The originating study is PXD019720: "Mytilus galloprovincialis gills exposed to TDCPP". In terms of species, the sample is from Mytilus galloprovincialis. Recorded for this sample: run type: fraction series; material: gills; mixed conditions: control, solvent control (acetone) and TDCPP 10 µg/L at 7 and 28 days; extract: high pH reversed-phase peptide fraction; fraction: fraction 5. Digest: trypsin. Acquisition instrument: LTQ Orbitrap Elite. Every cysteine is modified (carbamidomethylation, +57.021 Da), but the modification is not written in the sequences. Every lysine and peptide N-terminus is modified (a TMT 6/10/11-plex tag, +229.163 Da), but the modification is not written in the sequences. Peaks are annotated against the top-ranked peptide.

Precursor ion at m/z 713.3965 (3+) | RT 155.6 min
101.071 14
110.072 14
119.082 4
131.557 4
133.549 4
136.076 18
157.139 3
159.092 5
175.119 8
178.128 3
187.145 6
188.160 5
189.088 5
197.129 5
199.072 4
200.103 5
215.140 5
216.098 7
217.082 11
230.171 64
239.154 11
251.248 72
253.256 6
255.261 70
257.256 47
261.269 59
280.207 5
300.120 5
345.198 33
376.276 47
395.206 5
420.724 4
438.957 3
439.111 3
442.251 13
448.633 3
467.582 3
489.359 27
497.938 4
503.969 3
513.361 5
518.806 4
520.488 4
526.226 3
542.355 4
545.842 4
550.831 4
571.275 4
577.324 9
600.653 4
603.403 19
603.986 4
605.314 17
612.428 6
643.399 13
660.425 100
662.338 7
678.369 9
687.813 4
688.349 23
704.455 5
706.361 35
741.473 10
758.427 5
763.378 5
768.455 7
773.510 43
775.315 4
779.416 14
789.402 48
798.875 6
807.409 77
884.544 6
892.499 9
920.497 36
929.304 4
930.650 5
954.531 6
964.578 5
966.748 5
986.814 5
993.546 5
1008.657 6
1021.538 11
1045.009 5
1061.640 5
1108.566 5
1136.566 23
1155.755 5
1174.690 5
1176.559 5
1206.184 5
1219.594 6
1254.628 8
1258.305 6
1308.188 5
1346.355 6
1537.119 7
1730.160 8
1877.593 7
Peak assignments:
  376.28 y1
  489.36 y2
  603.40 y3
  660.43 y4
  773.51 y5
  345.20 b1
  442.25 b2
  605.31 b3
  706.36 b4
  807.41 b5
  920.50 b6
  1021.54 b7
  1136.57 b8
  643.40 y4-NH3
  884.54 y6-NH3
  758.43 y12-H2O++
  688.35 b4-H2O
  789.40 b5-H2O
  577.32 a3
  678.37 a4
  779.42 a5
  892.50 a6
  993.55 a7
  187.15 internal-TL-CO
  189.09 internal-TD-CO
  197.13 internal-TL-H2O
  199.07 internal-TD-H2O
  215.14 internal-TL
  217.08 internal-TD
  101.07 Imm-Q
  136.08 Imm-Y
  230.17 tag ion
Match: DPYTTLTDTQIGNLK, almost certain, 99%
Formula: C89[13C]8H158N20[15N]2O31 | Monoisotopic mass: 2137.1672 Da | Matched intensity: 57% | Protein match: Uncharacterized protein (MGAL_10B091031, A0A8B6BW23) | Measured neutral mass: 2137.168 Da